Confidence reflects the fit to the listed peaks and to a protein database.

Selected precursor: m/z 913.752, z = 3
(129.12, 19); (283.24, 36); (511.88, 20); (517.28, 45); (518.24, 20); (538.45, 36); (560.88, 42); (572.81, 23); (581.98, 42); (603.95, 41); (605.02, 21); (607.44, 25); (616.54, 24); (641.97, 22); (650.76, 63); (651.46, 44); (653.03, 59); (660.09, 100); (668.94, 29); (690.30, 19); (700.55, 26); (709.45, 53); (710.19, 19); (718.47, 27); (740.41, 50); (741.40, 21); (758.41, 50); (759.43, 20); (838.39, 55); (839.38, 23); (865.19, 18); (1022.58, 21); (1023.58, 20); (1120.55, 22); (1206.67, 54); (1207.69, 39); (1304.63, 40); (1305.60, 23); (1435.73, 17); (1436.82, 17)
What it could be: none found

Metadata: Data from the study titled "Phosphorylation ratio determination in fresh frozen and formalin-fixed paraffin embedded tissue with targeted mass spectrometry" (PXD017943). Species: Homo sapiens. Sample conditions: material: fresh frozen brain tissue; clinical group: normal brain. The data come from Orbitrap Fusion Lumos. Expect fragment mass errors of up to 0.5 m/z.